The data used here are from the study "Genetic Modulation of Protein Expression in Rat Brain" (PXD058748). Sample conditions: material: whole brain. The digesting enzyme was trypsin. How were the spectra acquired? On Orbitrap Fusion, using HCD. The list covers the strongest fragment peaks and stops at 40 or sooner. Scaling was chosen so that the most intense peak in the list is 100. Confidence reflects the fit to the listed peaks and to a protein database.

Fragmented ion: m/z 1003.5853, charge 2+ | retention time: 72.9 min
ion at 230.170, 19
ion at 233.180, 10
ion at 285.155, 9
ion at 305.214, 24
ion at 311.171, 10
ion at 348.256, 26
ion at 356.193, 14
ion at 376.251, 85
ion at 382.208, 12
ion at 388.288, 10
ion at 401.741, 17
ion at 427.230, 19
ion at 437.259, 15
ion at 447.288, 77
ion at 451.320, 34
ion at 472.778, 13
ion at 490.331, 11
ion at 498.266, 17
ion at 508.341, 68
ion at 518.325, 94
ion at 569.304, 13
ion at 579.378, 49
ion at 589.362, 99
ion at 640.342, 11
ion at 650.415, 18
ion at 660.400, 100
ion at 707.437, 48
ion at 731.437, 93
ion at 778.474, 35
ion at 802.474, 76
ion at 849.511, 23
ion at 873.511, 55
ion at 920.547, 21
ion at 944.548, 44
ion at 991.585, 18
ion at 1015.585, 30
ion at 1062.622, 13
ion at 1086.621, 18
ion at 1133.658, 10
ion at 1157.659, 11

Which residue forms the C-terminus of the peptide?
That is lysine (K).

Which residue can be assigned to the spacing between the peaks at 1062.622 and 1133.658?
The two peaks differ by 71.036; this matches alanine (A), residue mass 71.037.

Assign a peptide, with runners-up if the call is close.
[TMTpro]-AAAAAAAAAAAAAAGAAGK[TMTpro] 99%

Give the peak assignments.
285.16: AAAA internal, 305.21: intact tag, 348.26: a1, 376.25: b1, 447.29: b2, 451.32: y1, 490.33: a3, 508.34: y2, 518.33: b3, 579.38: y3, 589.36: b4, 650.42: y4, 660.40: b5, 707.44: y5, 731.44: b6, 778.47: y6, 802.47: b7, 849.51: y7, 873.51: b8, 920.55: y8, 944.55: b9, 991.59: y9, 1015.59: b10, 1062.62: y10, 1086.62: b11, 1133.66: y11, 1157.66: b12